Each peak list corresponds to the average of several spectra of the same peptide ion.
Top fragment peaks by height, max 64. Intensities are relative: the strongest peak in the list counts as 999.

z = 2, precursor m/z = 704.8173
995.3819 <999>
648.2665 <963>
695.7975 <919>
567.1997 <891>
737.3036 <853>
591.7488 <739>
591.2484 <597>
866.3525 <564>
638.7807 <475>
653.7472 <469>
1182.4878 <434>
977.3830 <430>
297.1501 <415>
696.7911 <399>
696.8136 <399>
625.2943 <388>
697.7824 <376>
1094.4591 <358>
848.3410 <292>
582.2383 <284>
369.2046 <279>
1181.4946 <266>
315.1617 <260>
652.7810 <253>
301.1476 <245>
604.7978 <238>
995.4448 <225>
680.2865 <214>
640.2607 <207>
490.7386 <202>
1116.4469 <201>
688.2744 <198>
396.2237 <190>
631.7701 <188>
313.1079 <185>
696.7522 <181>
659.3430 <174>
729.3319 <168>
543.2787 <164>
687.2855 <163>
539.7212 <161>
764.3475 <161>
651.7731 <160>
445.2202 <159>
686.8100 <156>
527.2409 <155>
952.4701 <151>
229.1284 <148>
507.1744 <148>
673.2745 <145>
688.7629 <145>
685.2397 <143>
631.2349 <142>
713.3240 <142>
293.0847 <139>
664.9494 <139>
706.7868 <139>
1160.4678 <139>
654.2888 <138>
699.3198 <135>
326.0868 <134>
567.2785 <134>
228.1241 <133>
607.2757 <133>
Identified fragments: 293.0847 = y2 +C[+57.0215]N | 567.1997 = y4 +HH | 680.2865 = y5 +I | 737.3036 = y6 +G | 866.3525 = y7 +E | 995.3819 = y8 +E | 1094.4591 = y9 +V | 1181.4946 = y10 +S | 591.2484 = y10²⁺ | 648.2665 = y11²⁺ +N | 315.1617 = b3 +INS | 543.2787 = b5 +VE | 729.3319 = b7 +EG | 638.7807 = b11²⁺ | 848.3410 = y7-H2O | 977.3830 = y8-H2O | 582.2383 = y10-H2O²⁺ | 297.1501 = b3-H2O | 396.2237 = b4-H2O | 654.2888 = b6-H2O | 695.7975 = parent-H2O²⁺ | 301.1476 = int(NSV) | 445.2202 = int(GIHH) | 591.7488 = y10²⁺ isotope
Rank 1: INSVEEGIHHC[+57.0215]N (99%)
Modifications: carbamidomethylation on C11
Explained intensity: 57%
Bond coverage: 10 of 11
From protein: NADP-dependent glyceraldehyde-3-phosphate dehydrogenase (GPN1, Q43272)
Location: 404-415
Protein's organism: Zea mays
Order not fixed by the main ion series: none

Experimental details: The sample analysed here came from Zea mays. Fragmentation = CID.